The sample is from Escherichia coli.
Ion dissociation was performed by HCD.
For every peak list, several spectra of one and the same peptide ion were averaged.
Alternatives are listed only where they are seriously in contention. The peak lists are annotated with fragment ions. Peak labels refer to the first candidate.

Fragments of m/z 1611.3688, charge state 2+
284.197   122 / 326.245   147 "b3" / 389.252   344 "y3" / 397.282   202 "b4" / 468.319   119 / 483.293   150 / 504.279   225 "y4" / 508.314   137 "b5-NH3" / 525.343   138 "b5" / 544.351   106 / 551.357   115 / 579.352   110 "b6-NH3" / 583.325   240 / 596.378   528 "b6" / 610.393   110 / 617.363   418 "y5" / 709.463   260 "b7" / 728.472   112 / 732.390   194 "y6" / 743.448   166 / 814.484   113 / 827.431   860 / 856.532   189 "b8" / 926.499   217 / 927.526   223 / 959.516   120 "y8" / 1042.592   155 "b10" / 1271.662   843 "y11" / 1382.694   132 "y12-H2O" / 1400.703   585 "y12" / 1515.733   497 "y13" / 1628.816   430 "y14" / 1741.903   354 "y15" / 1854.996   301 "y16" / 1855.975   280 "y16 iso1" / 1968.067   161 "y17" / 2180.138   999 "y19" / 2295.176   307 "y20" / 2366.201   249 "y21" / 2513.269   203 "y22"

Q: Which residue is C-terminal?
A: Arginine, i.e. R.

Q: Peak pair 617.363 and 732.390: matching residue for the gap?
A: Gap of 115.027 observed, consistent with residue mass 115.027 for aspartate (D).

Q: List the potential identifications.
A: VLLAQALFADPDILLLDEPTNNLDIDTIR
Estimated confidence: near certain, 99%

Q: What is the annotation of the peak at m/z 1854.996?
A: m/z 1854.996: y16, the last 16 residues (LLLDEPTNNLDIDTIR), charge 1+.

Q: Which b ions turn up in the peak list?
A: b3, b4, b5, b6, b7, b8 and b10.